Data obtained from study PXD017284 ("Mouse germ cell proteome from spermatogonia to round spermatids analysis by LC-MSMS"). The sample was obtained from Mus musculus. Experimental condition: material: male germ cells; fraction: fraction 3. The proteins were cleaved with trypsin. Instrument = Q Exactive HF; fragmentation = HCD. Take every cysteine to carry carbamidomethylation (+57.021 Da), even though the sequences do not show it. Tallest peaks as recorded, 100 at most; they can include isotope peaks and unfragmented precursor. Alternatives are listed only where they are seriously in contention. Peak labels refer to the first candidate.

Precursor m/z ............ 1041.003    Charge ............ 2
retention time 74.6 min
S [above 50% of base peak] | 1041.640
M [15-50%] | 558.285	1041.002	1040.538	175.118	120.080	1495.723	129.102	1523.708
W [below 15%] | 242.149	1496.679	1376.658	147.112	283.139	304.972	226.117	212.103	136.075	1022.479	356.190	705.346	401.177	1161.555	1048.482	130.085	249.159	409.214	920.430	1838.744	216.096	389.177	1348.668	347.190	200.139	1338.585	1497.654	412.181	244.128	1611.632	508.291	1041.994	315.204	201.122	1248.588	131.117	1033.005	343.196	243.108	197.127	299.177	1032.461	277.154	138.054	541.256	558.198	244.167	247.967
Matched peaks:
147.112 y1
347.190 y3
558.285 y5
705.346 y6
920.430 y8
401.177 b3
1048.482 b8
1161.555 b9
1248.588 b10
1376.658 b11
1523.708 b12
129.102 y1-H2O
130.085 y1-NH3
541.256 y5-NH3
1495.723 a12
1041.002 p++
283.139 internal-PNA
412.181 internal-PNAE
120.080 Imm-F
Peptide call: REDFQMQLLSQFPNAEK [confident, 99%]
Elemental formula: C91H141N25O29S
Monoisotopic mass: 2080.0048 Da
Intensity explained: 39%
Bond coverage: 8 of 16
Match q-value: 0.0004
Protein: Dedicator of cytokinesis protein 2 (Dock2, Q8C3J5)
Residues: 1370-1386
Protein's organism: Mus musculus
Measured neutral mass: 2079.991 Da
Order taken from the database: R1-D3, F4-L8, P13-N14, A15-E16